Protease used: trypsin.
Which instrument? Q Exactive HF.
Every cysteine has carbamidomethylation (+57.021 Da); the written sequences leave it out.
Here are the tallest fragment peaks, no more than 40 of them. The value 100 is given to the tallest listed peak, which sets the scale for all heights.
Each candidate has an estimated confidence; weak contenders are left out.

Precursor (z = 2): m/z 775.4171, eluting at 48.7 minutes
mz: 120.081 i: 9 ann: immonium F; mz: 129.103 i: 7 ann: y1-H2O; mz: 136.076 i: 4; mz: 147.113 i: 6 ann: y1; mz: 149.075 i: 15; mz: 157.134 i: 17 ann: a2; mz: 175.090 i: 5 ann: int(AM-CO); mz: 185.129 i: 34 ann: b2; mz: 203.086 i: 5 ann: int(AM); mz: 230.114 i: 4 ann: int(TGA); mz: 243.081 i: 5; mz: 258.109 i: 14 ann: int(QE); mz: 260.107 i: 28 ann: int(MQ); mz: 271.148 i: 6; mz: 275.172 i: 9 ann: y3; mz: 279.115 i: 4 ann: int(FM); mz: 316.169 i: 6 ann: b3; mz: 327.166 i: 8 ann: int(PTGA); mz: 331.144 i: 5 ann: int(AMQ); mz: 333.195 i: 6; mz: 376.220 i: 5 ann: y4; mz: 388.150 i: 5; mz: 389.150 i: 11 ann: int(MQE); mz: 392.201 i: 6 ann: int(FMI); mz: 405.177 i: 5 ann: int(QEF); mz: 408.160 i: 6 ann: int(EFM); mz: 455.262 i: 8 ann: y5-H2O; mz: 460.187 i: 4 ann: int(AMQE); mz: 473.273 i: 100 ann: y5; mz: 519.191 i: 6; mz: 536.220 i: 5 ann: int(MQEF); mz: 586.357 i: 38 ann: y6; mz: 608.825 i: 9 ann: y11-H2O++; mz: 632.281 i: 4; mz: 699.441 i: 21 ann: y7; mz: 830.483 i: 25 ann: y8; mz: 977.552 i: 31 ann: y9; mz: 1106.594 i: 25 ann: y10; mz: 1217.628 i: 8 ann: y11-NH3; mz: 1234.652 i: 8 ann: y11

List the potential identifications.
LAMQEFMILPTGAK
Confidence: 0.99